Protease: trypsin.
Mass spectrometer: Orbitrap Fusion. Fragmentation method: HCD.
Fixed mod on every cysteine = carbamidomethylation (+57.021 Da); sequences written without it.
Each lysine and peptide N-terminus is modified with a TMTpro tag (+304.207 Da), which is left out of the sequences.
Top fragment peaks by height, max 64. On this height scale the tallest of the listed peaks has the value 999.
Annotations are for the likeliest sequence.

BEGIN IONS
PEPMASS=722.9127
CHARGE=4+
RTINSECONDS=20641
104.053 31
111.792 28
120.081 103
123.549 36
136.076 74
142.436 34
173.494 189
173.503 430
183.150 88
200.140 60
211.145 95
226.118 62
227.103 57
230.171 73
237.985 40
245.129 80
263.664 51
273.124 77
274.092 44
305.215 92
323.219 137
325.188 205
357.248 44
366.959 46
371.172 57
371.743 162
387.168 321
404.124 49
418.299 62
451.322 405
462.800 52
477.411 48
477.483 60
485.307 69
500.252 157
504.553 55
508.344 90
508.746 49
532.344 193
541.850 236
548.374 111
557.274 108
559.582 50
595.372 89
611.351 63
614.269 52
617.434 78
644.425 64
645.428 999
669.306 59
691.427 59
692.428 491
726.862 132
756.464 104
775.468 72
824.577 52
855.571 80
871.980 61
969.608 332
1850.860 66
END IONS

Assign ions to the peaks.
{"451.322": "y1 +K", "508.344": "y2 +G", "595.372": "y3 +S", "692.428": "y4 +P", "726.862": "y10^2", "418.299": "b1 +L", "532.344": "b2 +N", "645.428": "b3 +L", "855.571": "b5 +PI", "969.608": "b6 +N", "775.468": "y5-CH4SO", "617.434": "a3", "183.150": "int LP-CO", "211.145": "int LP", "325.188": "int NLP", "404.124": "int CEN", "104.053": "immonium M", "305.215": "cleaved tag"}

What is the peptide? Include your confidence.
LNLPINIIGLAPLCENM[Oxidation]PSGK
Certainty: almost certain, 99%
Alternatives: none in contention

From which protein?
Cytosol aminopeptidase (Lap3, Q9CPY7), residues 322 to 342.